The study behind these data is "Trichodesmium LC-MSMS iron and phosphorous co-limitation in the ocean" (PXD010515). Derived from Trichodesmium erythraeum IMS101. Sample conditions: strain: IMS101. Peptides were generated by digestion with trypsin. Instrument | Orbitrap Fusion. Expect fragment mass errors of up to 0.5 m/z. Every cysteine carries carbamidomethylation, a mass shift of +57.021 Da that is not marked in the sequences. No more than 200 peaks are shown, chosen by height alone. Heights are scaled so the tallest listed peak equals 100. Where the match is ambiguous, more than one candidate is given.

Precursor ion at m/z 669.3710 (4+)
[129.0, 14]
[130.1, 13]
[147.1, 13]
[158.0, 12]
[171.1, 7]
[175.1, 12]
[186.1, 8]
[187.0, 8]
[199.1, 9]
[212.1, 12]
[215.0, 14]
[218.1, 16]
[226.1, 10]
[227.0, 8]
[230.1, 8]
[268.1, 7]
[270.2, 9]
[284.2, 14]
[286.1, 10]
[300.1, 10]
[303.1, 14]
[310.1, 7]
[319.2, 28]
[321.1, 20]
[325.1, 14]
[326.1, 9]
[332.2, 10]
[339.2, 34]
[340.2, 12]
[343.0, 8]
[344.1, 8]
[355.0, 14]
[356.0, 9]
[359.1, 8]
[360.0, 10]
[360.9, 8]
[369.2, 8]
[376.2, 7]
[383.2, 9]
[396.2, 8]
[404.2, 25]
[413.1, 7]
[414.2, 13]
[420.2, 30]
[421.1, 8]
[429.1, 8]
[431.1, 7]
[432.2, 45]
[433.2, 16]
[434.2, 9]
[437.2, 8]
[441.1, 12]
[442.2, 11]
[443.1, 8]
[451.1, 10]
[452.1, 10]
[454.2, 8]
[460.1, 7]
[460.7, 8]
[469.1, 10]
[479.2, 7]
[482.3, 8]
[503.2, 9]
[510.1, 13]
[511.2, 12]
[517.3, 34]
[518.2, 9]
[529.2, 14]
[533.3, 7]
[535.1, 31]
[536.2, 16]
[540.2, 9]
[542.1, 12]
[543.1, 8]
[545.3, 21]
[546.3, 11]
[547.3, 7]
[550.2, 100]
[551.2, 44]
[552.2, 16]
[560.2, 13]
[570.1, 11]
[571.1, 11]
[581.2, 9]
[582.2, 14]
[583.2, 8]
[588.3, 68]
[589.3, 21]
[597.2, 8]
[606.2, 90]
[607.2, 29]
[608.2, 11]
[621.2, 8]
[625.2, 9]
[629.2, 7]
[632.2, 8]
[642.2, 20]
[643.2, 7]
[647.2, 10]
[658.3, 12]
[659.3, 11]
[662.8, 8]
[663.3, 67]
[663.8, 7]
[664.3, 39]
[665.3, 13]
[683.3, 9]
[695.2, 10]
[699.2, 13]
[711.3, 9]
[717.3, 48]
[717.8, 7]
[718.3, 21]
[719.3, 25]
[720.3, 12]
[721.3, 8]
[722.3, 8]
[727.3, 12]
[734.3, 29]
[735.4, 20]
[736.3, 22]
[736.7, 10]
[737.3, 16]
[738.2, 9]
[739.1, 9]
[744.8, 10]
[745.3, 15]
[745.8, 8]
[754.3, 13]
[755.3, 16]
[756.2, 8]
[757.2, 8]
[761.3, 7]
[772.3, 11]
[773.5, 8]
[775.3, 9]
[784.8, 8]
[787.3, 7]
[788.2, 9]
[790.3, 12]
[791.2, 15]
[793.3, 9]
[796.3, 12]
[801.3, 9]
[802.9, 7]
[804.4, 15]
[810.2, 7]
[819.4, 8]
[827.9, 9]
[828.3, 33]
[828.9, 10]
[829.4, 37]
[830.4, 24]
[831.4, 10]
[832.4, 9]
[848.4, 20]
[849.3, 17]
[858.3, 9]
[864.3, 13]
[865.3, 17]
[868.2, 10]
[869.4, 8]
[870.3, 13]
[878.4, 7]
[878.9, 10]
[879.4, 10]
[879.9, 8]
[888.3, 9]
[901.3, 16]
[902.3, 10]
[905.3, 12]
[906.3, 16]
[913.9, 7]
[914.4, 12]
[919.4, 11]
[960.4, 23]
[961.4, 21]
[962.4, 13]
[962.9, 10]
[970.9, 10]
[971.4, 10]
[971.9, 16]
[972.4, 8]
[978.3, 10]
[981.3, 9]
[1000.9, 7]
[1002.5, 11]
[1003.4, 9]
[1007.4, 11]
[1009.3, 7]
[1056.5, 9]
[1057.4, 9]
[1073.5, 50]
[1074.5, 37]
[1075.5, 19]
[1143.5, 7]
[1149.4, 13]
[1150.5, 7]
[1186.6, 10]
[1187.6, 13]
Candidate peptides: {"KPIPNLANATSEDHILMGNLLLTAK": "99%"}
PTMs: none; Calculated mass: 2673.4524 Da; Precursor mass error: +0.9 ppm; Share of listed intensity explained: 28%; Bond coverage: 18 of 24; Source protein: Histidine triad (HIT) protein (Tery_4764, Q10VK6); Residues: 47-71; Precursor neutral mass: 2673.455 Da
Fragment annotation:
129.0: y1-H2O
218.1: y2
226.1: b2
319.2: y3
321.1: b3-H2O
339.2: b3
414.2: y4-H2O
432.2: y4
433.2: y4 M+1
460.1: b9++
533.3: b5-NH3
545.3: y5
550.2: b5
551.2: b5 M+1
658.3: y6
663.3: b6
717.3: b7-NH3
734.3: b7
744.8: b14++
772.3: y7
801.3: b15++
828.3: y15++
829.4: y8
848.4: b8
878.4: y16++
913.9: y17++
919.4: b9
960.4: y9
970.9: y18++
1002.5: b10-H2O
1073.5: y10
1074.5: y10 M+1
1186.6: y11